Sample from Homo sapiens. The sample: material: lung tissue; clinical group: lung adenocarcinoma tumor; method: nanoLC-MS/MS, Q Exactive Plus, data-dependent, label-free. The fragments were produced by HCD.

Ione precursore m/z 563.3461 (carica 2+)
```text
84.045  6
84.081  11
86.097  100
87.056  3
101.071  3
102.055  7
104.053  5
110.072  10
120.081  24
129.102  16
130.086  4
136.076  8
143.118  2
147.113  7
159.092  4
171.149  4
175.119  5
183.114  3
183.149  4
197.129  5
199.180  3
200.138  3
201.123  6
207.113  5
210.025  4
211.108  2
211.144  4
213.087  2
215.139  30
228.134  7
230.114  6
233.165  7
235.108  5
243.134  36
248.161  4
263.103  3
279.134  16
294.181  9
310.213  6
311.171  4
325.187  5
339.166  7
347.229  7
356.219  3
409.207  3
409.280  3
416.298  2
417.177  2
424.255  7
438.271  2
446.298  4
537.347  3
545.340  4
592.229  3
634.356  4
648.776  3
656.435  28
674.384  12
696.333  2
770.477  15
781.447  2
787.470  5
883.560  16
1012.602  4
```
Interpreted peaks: 147.113: y1 +K; 248.161: y2 +T; 347.229: y3 +V; 446.298: y4 +V; 656.435: y6 +PL; 770.477: y7 +N; 883.560: y8 +I; 1012.602: y9 +E; 243.134: b2 +LE; 356.219: b3 +I; 129.102: y1-H2O; 130.086: y1-NH3; 215.139: a2; 183.114: int VT-H2O; 183.149: int PL-CO; 200.138: int IN-CO; 201.123: int VT; 211.144: int PL; 228.134: int IN; 310.213: int PLV; 325.187: int INP; 409.280: int PLVV; 424.255: int NPLV; 438.271: int INPL; 84.045: imm(E-H2O); 84.081: imm(K-NH3); 86.097: imm(L/I); 87.056: imm(N); 102.055: imm(E)
Suggested sequence: LEINPLVVTK
Confidence: firm
Lower-ranked matches: n/a
Matched intensity: 65%
Bonds covered: 8 of 9
Protein: ATP-citrate synthase (ACLY, P53396)
Species: Homo sapiens
Order not shown by the fragments: P5-L6